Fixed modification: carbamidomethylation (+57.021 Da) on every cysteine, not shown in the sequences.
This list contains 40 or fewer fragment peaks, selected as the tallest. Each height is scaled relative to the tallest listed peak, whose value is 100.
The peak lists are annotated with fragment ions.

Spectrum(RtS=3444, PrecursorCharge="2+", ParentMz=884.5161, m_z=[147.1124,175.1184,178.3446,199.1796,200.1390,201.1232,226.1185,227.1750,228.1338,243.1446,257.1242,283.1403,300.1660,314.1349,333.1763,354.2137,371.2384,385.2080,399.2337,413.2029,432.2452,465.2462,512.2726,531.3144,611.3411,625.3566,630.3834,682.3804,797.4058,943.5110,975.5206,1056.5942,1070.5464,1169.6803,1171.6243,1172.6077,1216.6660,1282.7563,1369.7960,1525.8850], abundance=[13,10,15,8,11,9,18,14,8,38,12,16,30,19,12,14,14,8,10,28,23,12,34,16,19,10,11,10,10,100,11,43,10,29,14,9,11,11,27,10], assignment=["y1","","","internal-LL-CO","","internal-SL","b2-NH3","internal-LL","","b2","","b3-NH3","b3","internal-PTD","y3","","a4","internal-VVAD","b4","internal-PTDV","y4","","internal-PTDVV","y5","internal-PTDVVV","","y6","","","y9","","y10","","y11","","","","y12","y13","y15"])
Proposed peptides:
1. AK(+43.01)GVSLLLPTDVVVADK (85%)
Modifications: carbamylation on K2; Elemental formula: C79H138N20O25; Monoisotopic mass: 1767.0142 Da; Precursor mass error: +1.9 ppm; Matched intensity: 77%; Species: Arabidopsis thaliana; Order not fixed by the main ion series: A1-K2, P9-D11, A15-D16

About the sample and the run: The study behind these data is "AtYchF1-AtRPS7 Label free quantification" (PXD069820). Origin (species): Arabidopsis thaliana. Recorded for this sample: material: whole seedlings; time: 11 days old. Proteolysis was carried out with trypsin. Setup: Orbitrap Fusion Lumos, HCD.